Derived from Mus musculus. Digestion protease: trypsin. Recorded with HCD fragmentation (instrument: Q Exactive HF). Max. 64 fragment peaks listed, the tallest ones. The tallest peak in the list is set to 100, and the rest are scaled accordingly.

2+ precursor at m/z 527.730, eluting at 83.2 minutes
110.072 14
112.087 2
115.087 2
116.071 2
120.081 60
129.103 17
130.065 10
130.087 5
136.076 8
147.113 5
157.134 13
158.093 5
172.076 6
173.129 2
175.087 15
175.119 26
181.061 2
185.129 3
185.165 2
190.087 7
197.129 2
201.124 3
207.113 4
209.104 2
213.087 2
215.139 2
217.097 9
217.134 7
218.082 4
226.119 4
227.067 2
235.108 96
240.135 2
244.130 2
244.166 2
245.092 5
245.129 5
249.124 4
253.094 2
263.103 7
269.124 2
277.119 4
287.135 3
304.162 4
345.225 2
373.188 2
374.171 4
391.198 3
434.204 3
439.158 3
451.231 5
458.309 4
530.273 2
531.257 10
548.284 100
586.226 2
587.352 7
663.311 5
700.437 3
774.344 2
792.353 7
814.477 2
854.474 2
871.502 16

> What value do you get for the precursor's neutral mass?
Take the m/z, subtract 1.00728, multiply what remains by 2, and you get 1053.445 Da.

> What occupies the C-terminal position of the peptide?
R, that is, arginine.

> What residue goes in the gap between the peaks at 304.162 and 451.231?
Here the gap is 147.069, a match for phenylalanine (F) with its residue mass of 147.068.

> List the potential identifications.
DFEDPFER 99%

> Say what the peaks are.
175.119	y1
304.162	y2
451.231	y3
548.284	y4
663.311	y5
792.353	y6
263.103	b2
158.093	y1-NH3
287.135	y2-NH3
434.204	y3-NH3
530.273	y4-H2O
531.257	y4-NH3
774.344	y6-H2O
245.092	b2-H2O
235.108	a2
213.087	int DP
217.134	int PF-CO
245.129	int PF
249.124	int FE-CO
277.119	int FE
374.171	int PFE
112.087	imm. R-NH3
120.081	imm. F

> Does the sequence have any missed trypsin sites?
No, none.

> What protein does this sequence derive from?
Spermatogenesis-associated protein 6 (Spata6, Q3U6K5), residues 312 to 319.